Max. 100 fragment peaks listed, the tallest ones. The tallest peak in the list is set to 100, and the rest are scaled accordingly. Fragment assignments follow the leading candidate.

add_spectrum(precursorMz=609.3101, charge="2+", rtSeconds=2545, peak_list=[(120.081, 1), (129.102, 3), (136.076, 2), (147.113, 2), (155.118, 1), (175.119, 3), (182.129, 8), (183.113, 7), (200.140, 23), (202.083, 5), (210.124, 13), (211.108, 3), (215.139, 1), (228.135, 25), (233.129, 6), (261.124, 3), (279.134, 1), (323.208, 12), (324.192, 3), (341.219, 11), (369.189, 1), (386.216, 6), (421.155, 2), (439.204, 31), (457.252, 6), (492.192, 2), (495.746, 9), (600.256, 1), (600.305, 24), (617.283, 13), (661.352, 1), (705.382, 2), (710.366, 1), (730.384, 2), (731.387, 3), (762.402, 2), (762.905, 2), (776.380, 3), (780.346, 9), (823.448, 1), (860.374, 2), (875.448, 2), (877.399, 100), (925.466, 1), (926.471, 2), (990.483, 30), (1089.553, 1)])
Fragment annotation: imm(Y) (136.076) | y1 (175.119) | a2 (200.140) | b2-H2O (210.124) | b2-NH3 (211.108) | b2 (228.135) | internal PY-CO (233.129) | internal PY (261.124) | b3-H2O (323.208) | b3-NH3 (324.192) | b3 (341.219) | y3-NH3 (369.189) | y3 (386.216) | internal PYC[Carbamidomethyl] (421.155) | y7^2+ (439.204) | y4 (457.252) | internal PYC[Carbamidomethyl]A (492.192) | y8^2+ (495.746) | y5-NH3 (600.256) | precursor-H2O^2+ (600.305) | y5 (617.283) | y6 (780.346) | y7-NH3 (860.374) | y7 (877.399) | y8 (990.483) | y9 (1089.553)
Best match: QVLPYC[Carbamidomethyl]APNR (99%)
Formula: C53H84N16O15S
Monoisotopic mass: 1216.6023 Da
Matched intensity: 87%
Backbone bonds with an ion: 8 of 9
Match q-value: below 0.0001
Neutral mass: 1216.606 Da

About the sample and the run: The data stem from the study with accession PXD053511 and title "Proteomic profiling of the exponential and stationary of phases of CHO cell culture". Derived from Cricetulus griseus. Conditions of this sample: strain: CHO-K1GS (non-antibody producing); material: cell pellet; medium: CD FortiCHO with 4 mM L-glutamine; treatment: cycloheximide before harvest; dose: 100 µg/ml for 5 min; time: 96 h (exponential phase). Digestion: trypsin. Acquisition details: instrument Orbitrap Eclipse, fragmentation HCD.